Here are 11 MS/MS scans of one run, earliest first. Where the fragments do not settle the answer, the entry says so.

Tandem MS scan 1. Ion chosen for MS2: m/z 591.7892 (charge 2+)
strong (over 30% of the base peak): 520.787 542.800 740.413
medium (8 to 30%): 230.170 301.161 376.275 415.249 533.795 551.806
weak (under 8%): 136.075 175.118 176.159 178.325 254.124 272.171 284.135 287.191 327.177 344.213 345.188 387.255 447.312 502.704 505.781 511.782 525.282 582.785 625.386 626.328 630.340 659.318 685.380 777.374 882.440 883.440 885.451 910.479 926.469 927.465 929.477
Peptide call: [TMT6plex]-GGAPLDTS[Phospho]R (more likely than not, 75%); [TMT6plex]-GGAPLDT[Phospho]SR (less likely, 20%)
Fragment ions, taking the likeliest candidate:
175.118 y1
287.191 b1
344.213 b2
415.249 b3
625.386 b5
740.413 b6
345.188 y3-H3PO4
910.479 b8-H3PO4
387.255 a3
542.800 p-H3PO4^2
582.785 p-H2O^2
230.170 cleaved tag

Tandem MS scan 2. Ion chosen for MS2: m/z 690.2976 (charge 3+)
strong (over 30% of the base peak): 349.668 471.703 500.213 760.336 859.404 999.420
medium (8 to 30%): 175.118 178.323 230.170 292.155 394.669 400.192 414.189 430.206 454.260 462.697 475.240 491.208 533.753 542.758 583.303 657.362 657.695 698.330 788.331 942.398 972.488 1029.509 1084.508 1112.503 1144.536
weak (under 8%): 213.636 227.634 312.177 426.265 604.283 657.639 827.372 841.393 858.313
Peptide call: [TMT6plex]-SHEDEDGIVSS[Phospho]EYHR (more likely than not, 75%); [TMT6plex]-SHEDEDGIVS[Phospho]SEYHR (less likely, 25%)
Fragment ions, taking the likeliest candidate:
175.118 y1
312.177 y2
475.240 y3
604.283 y4
858.313 y6
454.260 b2
227.634 b2^2
583.303 b3
292.155 b3^2
698.330 b4
349.668 b4^2
827.372 b5
414.189 b5^2
942.398 b6
471.703 b6^2
999.420 b7
500.213 b7^2
1112.503 b8
760.336 y6-H3PO4
859.404 y7-H3PO4
430.206 y7-H3PO4^2
972.488 y8-H3PO4
1029.509 y9-H3PO4
1144.536 y10-H3PO4
462.697 b6-H2O^2
491.208 b7-H2O^2
426.265 a2
1084.508 a8
657.639 p-H3PO4^3
230.170 cleaved tag

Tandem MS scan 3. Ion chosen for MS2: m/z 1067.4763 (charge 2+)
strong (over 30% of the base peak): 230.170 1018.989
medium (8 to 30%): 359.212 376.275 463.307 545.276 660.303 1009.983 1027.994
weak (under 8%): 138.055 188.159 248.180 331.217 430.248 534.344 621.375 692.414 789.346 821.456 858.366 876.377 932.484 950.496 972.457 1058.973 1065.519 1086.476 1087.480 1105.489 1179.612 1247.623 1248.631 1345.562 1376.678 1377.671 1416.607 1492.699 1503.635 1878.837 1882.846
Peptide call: [TMT6plex]-EADDES[Phospho]LDEQASASK[TMT6plex] selected as M+1 (more likely than not, 70%); [TMT6plex]-EADDESLDEQ[Deamidated]AS[Phospho]ASK[TMT6plex] (less likely, 25%)
Fragment ions, taking the likeliest candidate:
376.275 y1
463.307 y2
534.344 y3
621.375 y4
692.414 y5
359.212 b1
430.248 b2
545.276 b3
660.303 b4
789.346 b5
932.484 y7-NH3
858.366 b6-H3PO4
1086.476 b8-H3PO4
331.217 a1
230.170 cleaved tag
1087.480 b8-H3PO4 13C

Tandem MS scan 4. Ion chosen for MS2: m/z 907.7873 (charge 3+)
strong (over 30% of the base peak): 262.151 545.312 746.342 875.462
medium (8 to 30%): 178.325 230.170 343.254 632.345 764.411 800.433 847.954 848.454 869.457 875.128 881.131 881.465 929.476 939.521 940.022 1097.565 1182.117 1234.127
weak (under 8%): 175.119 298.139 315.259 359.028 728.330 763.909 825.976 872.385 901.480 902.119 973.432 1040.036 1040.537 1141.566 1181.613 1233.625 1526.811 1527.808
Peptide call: [TMT6plex]-LSDSPAEPAPVK[TMT6plex]TGS[Phospho]PSQGDSR (almost certain, 98%)
Fragment ions:
175.119 y1
262.151 y2
746.342 y7
343.254 b1
545.312 b3
632.345 b4
800.433 b6
929.476 b7
1097.565 b9
825.976 b12^2
728.330 y7-H2O
872.385 y9-H3PO4
973.432 y10-H3PO4
1526.811 y13-H3PO4
763.909 y13-H3PO4^2
847.954 y15-H3PO4^2
1040.036 y19-H3PO4^2
939.521 b15-H3PO4^2
1181.613 b20-H3PO4^2
315.259 a1
901.480 a7
875.128 p-H3PO4^3
902.119 p-NH3^3
298.139 int(PAE)
230.170 cleaved tag
764.411 y13-H3PO4^2 13C
848.454 y15-H3PO4^2 13C
940.022 b15-H3PO4^2 13C
1040.537 y19-H3PO4^2 13C
1182.117 b20-H3PO4^2 13C
1527.808 y13-H3PO4 13C

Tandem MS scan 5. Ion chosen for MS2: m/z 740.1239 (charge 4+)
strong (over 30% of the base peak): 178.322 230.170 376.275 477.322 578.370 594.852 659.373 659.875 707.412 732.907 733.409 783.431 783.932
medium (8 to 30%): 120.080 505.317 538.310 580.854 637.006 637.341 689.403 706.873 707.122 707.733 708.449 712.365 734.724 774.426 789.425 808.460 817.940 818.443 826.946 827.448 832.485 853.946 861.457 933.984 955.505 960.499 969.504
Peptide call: [TMT6plex]-TK[TMT6plex]SENGLEFTSS[Phospho]GSANTETTK[TMT6plex] selected as M+1 (less likely, 35%); [TMT6plex]-TK[TMT6plex]SENGLEFT[Phospho]SSGSANTETTK[TMT6plex] selected as M+1 (less likely, 30%); [TMT6plex]-TK[TMT6plex]SENGLEFTS[Phospho]SGSANTETTK[TMT6plex] selected as M+1 (less likely, 25%); [TMT6plex]-TK[TMT6plex]SENGLEFTSSGS[Phospho]ANTETTK[TMT6plex] selected as M+1 (less likely, 10%)
Fragment ions, taking the likeliest candidate:
376.275 y1
477.322 y2
578.370 y3
707.412 y4
808.460 y5
538.310 b6^2
594.852 b7^2
659.373 b8^2
732.907 b9^2
783.431 b10^2
826.946 b11^2
689.403 y4-H2O
774.426 b10-H2O^2
817.940 b11-H2O^2
861.457 b12-H3PO4^2
120.080 Imm-F
230.170 cleaved tag
659.875 b8^2 13C
733.409 b9^2 13C
783.932 b10^2 13C
818.443 b11-H2O^2 13C
827.448 b11^2 13C

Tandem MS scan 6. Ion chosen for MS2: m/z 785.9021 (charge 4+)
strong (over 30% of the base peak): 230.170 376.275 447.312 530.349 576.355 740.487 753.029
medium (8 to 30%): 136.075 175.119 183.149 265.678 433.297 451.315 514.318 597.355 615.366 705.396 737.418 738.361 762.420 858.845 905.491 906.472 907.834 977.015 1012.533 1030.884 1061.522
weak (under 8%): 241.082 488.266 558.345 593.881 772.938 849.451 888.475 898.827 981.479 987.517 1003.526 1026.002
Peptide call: [TMT6plex]-ANVTPQS[Phospho]SSELRPTTTAALGSGQ[Deamidated]EAK[TMT6plex] (highly likely, 90%)
Fragment ions:
376.275 y1
447.312 y2
576.355 y3
705.396 y4
762.420 y5
849.451 y6
906.472 y7
514.318 b3
615.366 b4
1026.002 b17^2
1061.522 b18^2
558.345 y3-H2O
597.355 b4-H2O
981.479 b16-H2O^2
977.015 b17-H3PO4^2
1012.533 b18-H3PO4^2
230.170 cleaved tag

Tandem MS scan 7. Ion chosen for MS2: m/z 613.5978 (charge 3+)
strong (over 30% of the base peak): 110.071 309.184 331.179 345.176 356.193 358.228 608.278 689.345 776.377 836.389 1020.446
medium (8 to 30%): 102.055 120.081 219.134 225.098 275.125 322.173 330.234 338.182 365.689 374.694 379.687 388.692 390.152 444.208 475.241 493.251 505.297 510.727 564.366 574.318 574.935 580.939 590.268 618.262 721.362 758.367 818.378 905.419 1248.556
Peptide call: [TMT6plex]-GAFS[Phospho]DSEDIDHHSL (highly likely, 95%); [TMT6plex]-GAFSDS[Phospho]EDIDHHSL (less likely, 5%)
Fragment ions, taking the likeliest candidate:
219.134 y2
356.193 y3
493.251 y4
608.278 y5
721.362 y6
836.389 y7
358.228 b2
505.297 b3
338.182 y3-H2O
475.241 y4-H2O
590.268 y5-H2O
818.378 y7-H2O
574.318 b4-H3PO4
689.345 b5-H3PO4
776.377 b6-H3PO4
905.419 b7-H3PO4
1020.446 b8-H3PO4
1248.556 b10-H3PO4
330.234 a2
580.939 p-H3PO4^3
225.098 int(HS)
275.125 int(HH)
390.152 int(DHH)
102.055 Imm-E
110.071 Imm-H
120.081 Imm-F

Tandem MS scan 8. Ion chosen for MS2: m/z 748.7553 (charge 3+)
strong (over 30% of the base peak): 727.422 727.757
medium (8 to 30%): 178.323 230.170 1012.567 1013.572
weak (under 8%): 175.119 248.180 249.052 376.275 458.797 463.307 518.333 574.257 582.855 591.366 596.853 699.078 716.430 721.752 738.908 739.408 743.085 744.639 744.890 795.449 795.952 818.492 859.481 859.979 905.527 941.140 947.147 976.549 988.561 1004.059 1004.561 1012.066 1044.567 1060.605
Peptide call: [TMT6plex]-K[Lactyl]K[TMT6plex]EFEM[Oxidation]SNLQSK[TMT6plex] (about even, 40%)
Fragment ions:
376.275 y1
463.307 y2
591.366 y3
818.492 y5
905.527 y6
458.797 b3^2
596.853 b5^2
988.561 y7-CH4SO
727.422 p-CH4SO^3
743.085 p-NH3^3
230.170 cleaved tag

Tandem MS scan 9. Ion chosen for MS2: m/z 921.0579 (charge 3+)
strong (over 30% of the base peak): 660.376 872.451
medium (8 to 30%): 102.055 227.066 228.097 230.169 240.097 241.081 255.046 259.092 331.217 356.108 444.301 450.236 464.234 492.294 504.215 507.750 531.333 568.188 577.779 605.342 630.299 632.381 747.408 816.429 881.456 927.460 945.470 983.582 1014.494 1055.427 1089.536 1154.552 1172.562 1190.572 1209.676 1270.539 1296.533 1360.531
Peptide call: [TMT6plex]-TLSQ[Deamidated]S[Phospho]SESGTLPSGPPGHTM[Oxidation]EVSC[Methylthio] (more likely than not, 65%)
Fragment ions:
255.046 y2
1360.531 y13
331.217 b1
444.301 b2
531.333 b3
660.376 b4
1055.427 y10-CH4SO
1296.533 y13-CH4SO
816.429 b6-H3PO4
945.470 b7-H3PO4
1190.572 b10-H3PO4
1270.539 b10-H2O
632.381 a4
102.055 Imm-E
230.169 cleaved tag

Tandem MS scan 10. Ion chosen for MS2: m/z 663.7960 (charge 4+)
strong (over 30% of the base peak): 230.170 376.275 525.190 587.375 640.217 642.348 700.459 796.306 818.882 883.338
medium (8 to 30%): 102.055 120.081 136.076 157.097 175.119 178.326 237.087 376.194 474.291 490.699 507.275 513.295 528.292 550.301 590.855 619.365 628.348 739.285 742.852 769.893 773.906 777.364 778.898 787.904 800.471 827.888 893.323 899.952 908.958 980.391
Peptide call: [TMT6plex]-PFIIPGRTS[Phospho]GC[Methylthio]STPSGVDC[Methylthio]GSGR (about even, 60%); [TMT6plex]-PFIIPGRT[Phospho]SGC[Methylthio]STPSGVDC[Methylthio]GSGR (less likely, 35%)
Fragment ions, taking the likeliest candidate:
175.119 y1
376.194 y4
525.190 y5
640.217 y6
739.285 y7
796.306 y8
883.338 y9
980.391 y10
490.699 y10^2
474.291 b2
587.375 b3
700.459 b4
742.852 b11^2
590.855 b9-H3PO4^2
619.365 b10-H3PO4^2
777.364 b12-H2O^2
787.904 b13-H3PO4^2
827.888 b13-H2O^2
157.097 int(GV)
120.081 Imm-F
230.170 cleaved tag

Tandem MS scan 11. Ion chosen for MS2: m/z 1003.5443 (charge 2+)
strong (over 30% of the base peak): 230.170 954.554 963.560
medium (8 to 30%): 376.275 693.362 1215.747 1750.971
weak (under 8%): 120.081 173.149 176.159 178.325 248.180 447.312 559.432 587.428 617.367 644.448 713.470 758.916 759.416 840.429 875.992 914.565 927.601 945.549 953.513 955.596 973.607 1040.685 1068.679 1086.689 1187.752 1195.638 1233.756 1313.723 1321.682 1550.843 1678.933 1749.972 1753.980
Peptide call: [TMT6plex]-K[TMT6plex]GS[Phospho]LQ[Deamidated]LFPC[Methylthio]AK[TMT6plex] (highly likely, 90%)
Fragment ions:
376.275 y1
447.312 y2
693.362 y4
840.429 y5
953.513 y6
1195.638 y8
587.428 b1
644.448 b2
1313.723 b7
1321.682 y10-H3PO4
713.470 b3-H3PO4
955.596 b5-H3PO4
1068.679 b6-H3PO4
1215.747 b7-H3PO4
559.432 a1
954.554 p-H3PO4^2
120.081 Imm-F
230.170 cleaved tag

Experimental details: organism=Mus musculus. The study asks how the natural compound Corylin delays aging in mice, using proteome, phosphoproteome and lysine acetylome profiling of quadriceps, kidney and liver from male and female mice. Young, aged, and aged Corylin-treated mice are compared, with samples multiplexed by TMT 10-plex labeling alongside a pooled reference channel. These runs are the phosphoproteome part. Experimental condition: strain: C57BL/6J; material: quadriceps muscle; extract: TiO2 phosphopeptide enrichment (acetyl-lysine flow-through); sex: female; mixed groups: young, aged, aged + Corylin, pooled reference. Digestion protease: trypsin. Mass spectrometer: Orbitrap Fusion Lumos.